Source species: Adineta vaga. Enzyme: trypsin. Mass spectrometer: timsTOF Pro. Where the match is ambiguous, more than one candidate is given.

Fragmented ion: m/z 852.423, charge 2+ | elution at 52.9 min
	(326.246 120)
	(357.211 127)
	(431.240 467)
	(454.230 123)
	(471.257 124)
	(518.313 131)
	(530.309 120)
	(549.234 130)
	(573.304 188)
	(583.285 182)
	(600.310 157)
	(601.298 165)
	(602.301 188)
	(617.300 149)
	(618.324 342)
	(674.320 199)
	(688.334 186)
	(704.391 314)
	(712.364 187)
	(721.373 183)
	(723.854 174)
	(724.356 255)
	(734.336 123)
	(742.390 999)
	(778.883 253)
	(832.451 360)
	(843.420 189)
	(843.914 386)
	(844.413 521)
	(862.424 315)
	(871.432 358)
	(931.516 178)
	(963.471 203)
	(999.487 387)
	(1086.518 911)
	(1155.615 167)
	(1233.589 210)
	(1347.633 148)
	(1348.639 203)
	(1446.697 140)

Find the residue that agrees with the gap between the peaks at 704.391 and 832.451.
Spacing 128.060 -> glutamine (Q), residue mass 128.059.

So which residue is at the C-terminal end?
R, arginine.

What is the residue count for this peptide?
The peptide is 14 residues long.

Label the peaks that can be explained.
{"y4": 518.31, "y5 +W": 704.39, "y6 +Q": 832.45, "y7 +V": 931.52, "y9 +SH": 1155.62, "y12^2 +QAS": 721.37, "y13^2 +D": 778.88, "b5": 549.23, "y12-18^2": 712.36, "precursor-18^2": 843.42, "precursor-17^2": 843.91, "precursor-17^2 iso1": 844.41}

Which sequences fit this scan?
FDQASSHVQWMVIR
Assignment confidence: 99%
Also possible: none close